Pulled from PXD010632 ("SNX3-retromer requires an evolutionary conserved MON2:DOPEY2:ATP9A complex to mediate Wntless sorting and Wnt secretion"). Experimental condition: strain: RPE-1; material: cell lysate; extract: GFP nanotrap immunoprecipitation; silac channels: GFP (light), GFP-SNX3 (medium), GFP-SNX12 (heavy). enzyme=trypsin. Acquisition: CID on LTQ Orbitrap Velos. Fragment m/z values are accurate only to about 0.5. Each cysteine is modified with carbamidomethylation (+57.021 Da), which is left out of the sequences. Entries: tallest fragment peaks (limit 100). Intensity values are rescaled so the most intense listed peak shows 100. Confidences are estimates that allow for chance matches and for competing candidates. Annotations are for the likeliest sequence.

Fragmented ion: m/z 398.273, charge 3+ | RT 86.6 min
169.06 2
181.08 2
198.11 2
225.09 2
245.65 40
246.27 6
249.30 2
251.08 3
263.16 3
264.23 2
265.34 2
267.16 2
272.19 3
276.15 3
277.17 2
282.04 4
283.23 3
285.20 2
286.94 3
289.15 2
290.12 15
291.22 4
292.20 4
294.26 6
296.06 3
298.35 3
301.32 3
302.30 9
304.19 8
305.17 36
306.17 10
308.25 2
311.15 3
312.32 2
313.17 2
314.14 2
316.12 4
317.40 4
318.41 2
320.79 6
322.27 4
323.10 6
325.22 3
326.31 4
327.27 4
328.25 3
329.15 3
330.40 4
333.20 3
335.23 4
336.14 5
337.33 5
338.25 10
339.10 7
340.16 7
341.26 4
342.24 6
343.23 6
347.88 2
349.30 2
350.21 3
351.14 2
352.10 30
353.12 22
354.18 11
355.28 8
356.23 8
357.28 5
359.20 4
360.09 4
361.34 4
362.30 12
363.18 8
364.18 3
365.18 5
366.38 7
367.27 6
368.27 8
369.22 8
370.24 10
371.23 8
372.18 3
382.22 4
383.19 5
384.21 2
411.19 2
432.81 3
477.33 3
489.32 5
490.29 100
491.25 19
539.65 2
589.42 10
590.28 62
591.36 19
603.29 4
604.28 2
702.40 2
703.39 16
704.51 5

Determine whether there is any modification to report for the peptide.
Yes, it has a SILAC label on K1 and a heavy SILAC label on R11.

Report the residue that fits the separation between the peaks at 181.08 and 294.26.
Subtraction gives 113.18, which matches the residue mass of leucine or isoleucine (L/I) (113.08).

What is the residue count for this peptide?
Length: 11 residues.

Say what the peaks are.
181.08 = y1 | 294.26 = y2 | 490.29 = y4 | 245.65 = y4^2+ | 302.30 = y5^2+ | 289.15 = b3 | 477.33 = b5 | 590.28 = b6 | 703.39 = b7 | 352.10 = b7^2+ | 362.30 = a4 | 491.25 = y4 iso1 | 591.36 = b6 iso1 | 704.51 = b7 iso1

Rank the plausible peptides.
K[Label:2H(4)]GVTSILPVLR[Label:13C(6)], very likely